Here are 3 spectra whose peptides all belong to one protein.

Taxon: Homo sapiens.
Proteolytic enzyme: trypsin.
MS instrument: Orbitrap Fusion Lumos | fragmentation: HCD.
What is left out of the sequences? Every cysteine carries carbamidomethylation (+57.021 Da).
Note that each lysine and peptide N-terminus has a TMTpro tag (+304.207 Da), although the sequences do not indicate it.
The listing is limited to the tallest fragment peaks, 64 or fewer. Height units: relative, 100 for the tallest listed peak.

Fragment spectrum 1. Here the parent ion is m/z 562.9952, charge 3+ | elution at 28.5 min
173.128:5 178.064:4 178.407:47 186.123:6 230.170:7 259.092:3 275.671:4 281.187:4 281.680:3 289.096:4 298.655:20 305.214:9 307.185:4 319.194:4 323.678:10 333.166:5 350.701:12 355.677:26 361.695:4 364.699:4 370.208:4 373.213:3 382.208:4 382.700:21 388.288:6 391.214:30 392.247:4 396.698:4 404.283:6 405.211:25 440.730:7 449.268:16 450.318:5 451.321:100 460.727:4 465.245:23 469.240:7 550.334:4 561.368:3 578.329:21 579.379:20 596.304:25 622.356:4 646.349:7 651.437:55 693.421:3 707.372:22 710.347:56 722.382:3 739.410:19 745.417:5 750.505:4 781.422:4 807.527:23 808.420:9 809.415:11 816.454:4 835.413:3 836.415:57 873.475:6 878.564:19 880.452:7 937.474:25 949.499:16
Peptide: SGM[+15.9949]NVAGVSLK (very high)
Peak labels: y1+ 451.321, b4+ 710.347, y3+ 651.437, b3+ 596.304, b7+ 937.474, y5+ 807.527, y6+ 878.564, b2+ 449.268, b5+ 809.415, tag ion 305.214, b6+ 880.452, b4-CH4SO+ 646.349, b7-CH4SO+ 873.475, b5-CH4SO+ 745.417, b1+ 392.247, b6-CH4SO+ 816.454, a5+ 781.422, y4+ 750.505

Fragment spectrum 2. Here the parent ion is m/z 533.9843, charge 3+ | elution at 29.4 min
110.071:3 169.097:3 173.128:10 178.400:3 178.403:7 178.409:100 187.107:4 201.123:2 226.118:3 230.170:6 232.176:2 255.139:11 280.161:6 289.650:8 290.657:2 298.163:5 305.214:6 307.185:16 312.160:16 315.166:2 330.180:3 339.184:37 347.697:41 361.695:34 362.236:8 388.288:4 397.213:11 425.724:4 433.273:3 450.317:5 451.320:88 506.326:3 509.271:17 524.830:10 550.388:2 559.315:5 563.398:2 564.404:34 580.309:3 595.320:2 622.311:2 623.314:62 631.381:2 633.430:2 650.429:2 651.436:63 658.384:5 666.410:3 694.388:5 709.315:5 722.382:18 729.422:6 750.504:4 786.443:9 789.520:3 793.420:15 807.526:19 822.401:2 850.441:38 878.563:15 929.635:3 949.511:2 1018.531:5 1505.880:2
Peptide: GM[+15.9949]NVAGVSLK (very high)
Peak labels: y1+ 451.320, y3+ 651.436, b3+ 623.314, b6+ 850.441, y2+ 564.404, y5+ 807.526, b4+ 722.382, b2+ 509.271, b5+ 793.420, y6+ 878.563, internal SL-CO 173.128, b6-CH4SO+ 786.443, b1+ 362.236, tag ion 305.214, b5-CH4SO+ 729.422, b4-CH4SO+ 658.384, a4+ 694.388, b8-H2O+ 1018.531, b3-CH4SO+ 559.315, y4+ 750.504, internal VS 187.107, internal VS-H2O 169.097, y5-H2O+ 789.520, internal SL 201.123, y3-H2O+ 633.430, b7+ 949.511, internal AGVS 315.166, a3+ 595.320

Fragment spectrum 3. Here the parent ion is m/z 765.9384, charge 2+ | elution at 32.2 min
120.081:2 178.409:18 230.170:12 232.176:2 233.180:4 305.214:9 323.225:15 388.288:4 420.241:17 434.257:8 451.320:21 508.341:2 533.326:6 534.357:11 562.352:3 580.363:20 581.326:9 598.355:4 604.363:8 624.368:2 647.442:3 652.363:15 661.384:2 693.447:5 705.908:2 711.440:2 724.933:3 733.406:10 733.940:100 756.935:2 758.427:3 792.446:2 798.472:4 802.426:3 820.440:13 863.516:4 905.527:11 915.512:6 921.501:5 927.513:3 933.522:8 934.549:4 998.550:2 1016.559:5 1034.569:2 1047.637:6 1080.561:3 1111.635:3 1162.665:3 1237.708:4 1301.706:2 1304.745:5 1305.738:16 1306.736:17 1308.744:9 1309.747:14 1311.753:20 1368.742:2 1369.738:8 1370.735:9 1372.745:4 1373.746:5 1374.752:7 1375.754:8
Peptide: DLAESIM[+15.9949]K (very high)
Peak labels: precursor-CH4SO++ 733.940, y1+ 451.320, b1+ 420.241, b5+ 820.440, a6+ 905.527, y2-CH4SO+ 534.357, b4+ 733.406, tag ion 305.214, y2-NH3+ 581.326, b6+ 933.522, b3+ 604.363, b2+ 533.326, b6-H2O+ 915.512, y7-CH4SO+ 1047.637, b7-CH4SO+ 1016.559, y5-CH4SO+ 863.516, y2+ 598.355, y4+ 798.472, y6-CH4SO+ 934.549, y3-CH4SO+ 647.442, b5-H2O+ 802.426, y7+ 1111.635, b7+ 1080.561, y5+ 927.513, precursor-H2O++ 756.935, y6+ 998.550, y3+ 711.440, a5+ 792.446

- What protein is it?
  L-lactate dehydrogenase A chain (LDHA, P00338).

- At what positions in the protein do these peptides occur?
  SGMNVAGVSLK (202-212), GMNVAGVSLK (203-212), DLAESIMK (258-265).

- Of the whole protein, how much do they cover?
  19 of 332 residues (6%).